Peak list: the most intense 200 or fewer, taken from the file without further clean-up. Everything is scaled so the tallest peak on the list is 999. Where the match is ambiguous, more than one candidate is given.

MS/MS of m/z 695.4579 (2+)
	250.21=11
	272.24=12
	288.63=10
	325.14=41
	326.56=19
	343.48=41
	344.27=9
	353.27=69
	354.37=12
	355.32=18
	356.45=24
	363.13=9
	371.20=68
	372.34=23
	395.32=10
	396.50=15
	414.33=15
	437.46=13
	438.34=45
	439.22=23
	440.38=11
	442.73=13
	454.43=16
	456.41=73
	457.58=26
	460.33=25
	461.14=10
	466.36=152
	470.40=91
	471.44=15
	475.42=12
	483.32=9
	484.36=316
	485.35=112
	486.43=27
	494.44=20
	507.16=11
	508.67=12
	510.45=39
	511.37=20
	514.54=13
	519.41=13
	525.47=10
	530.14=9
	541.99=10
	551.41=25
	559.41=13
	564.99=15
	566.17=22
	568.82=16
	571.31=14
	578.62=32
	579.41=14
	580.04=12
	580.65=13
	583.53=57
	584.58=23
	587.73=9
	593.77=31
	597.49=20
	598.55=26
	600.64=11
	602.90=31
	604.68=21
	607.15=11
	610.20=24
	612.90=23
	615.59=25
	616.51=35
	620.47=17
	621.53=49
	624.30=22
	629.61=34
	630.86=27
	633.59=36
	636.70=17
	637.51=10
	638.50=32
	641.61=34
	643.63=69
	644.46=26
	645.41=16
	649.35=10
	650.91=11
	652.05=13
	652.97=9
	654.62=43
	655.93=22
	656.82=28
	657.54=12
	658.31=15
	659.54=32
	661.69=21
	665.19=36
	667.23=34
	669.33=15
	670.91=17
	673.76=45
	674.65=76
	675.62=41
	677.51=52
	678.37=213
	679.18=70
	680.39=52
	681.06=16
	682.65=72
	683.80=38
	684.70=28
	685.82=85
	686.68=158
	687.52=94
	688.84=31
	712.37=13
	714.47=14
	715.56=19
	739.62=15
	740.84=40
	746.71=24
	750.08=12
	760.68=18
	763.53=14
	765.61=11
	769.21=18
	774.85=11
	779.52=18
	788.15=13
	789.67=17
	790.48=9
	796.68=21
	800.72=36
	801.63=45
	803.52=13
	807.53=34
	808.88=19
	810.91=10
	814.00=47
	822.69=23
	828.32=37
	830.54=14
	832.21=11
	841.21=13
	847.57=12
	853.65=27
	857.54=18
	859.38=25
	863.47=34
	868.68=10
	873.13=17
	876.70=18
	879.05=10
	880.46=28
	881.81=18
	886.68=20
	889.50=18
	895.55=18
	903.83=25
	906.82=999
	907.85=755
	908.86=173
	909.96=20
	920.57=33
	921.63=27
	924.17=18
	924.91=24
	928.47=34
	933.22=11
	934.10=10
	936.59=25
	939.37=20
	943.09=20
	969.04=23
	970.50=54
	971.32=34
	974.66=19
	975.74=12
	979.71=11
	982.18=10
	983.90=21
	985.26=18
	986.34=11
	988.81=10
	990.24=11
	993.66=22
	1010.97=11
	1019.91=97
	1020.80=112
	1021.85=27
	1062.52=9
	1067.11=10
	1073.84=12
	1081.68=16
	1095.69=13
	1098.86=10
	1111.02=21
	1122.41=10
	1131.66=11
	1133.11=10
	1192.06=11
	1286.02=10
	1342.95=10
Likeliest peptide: EAGLIPILLPLLK
Confidence: fairly high, 90%
Elemental formula: C68H120N14O16
Error: +0.4 ppm
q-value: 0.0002
Precursor neutral mass: 1388.901 Da
Order taken from the database: E1-L4, P6-L8, P10-K13
Fragment annotation: 353.27 is b4-18, 354.37 is b4-18+i, 371.20 is b4, 372.34 is b4+i, 456.41 is a5, 466.36 is b5-18, 470.40 is y4, 471.44 is y4+i, 484.36 is b5, 485.35 is b5+i, 583.53 is y5, 584.58 is y5+i, 686.68 is p-18^2, 807.53 is b8, 906.82 is y8, 920.57 is b9, 1019.91 is y9

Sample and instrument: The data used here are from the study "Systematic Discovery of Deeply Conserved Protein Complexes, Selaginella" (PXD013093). The specimen is from Selaginella moellendorffii. Experimental condition: run type: fraction series; material: green tissue; extract: native protein extract, size exclusion chromatography; fraction: SEC fraction 06. The protease here was trypsin. Analysis was carried out on Orbitrap Fusion Lumos. Low-resolution MS/MS; allow 0.5 m/z on fragment masses.